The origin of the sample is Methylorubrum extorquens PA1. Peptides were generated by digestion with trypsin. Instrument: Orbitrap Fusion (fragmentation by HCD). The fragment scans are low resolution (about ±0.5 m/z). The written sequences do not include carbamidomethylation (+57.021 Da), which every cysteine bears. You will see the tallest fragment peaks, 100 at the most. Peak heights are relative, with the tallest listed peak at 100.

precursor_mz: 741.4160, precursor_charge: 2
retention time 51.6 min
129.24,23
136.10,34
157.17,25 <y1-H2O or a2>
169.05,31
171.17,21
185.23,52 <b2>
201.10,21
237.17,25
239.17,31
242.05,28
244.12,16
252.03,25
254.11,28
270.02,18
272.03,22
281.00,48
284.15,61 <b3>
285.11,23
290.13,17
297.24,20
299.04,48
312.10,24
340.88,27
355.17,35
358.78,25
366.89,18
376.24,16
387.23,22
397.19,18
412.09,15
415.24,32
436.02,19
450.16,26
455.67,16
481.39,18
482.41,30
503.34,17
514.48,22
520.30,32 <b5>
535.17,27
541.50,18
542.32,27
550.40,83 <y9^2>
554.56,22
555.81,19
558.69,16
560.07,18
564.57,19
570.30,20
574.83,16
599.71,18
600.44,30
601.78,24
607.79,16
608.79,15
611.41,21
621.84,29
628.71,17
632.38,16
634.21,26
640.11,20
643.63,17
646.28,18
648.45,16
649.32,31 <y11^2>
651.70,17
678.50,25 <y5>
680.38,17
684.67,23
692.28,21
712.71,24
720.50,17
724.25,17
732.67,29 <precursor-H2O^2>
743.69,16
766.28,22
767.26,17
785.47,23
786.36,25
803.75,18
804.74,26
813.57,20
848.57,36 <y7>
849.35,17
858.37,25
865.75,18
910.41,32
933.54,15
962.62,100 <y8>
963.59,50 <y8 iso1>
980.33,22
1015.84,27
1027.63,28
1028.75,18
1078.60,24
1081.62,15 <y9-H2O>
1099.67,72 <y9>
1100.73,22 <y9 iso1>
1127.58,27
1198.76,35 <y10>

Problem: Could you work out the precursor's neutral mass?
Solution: Neutral mass: 1480.817 Da; formula: (m/z − 1.00728) × 2.

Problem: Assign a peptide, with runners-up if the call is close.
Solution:
* LAVVHNGIIENFR	99%

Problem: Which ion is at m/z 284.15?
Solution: The ion at m/z 284.15 is b3, corresponding to the first 3 residues (LAV), charge 1+.